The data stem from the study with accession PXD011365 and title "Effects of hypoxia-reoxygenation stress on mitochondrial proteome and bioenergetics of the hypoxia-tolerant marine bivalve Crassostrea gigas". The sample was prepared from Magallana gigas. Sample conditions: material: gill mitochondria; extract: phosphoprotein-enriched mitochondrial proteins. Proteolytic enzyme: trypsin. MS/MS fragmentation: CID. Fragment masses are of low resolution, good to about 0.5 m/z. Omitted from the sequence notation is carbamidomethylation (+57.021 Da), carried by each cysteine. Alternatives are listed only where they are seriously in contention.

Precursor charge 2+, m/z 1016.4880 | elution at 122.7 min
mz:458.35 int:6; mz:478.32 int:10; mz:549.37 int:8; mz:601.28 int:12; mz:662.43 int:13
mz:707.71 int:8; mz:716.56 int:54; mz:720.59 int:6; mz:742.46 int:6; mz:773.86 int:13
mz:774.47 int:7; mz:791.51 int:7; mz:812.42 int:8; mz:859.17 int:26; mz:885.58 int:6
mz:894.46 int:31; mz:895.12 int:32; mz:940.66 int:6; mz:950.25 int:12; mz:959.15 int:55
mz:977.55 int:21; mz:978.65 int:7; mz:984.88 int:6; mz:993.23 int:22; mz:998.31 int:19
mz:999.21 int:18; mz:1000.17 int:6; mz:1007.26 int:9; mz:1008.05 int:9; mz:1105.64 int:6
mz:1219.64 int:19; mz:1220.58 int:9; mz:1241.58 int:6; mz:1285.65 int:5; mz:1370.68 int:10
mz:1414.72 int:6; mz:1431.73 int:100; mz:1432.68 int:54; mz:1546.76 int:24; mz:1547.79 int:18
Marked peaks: 478.32 y4 | 549.37 y5 +A | 662.43 y6 +L | 791.51 y7 +E | 977.55 y8 +W | 1105.64 y9 +K | 1219.64 y10 +N | 1431.73 y12 +PD | 716.56 y12 2+ | 1546.76 y13 +D | 773.86 y13 2+ | 859.17 y15 2+ +GI | 894.46 y16 2+ +A | 959.15 y17 2+ +E | 601.28 b6 | 1241.58 b11 | 1370.68 b12 +E | 742.46 b13 2+ +L | 774.47 y7-NH3 | 1414.72 y12-NH3 | 885.58 y16-H2O 2+ | 950.25 y17-H2O 2+ | 812.42 b15-H2O 2+ | 458.35 a5 | 978.65 y8 iso1 | 1220.58 y10 iso1 | 1432.68 y12 iso1 | 1547.79 y13 iso1
Best match: DEAGIDPDNKWELASMLK
How sure: 99%
Neutral mass: 2030.961 Da | Stretches of unproven order: G4-I5, P7-D8, S15-K18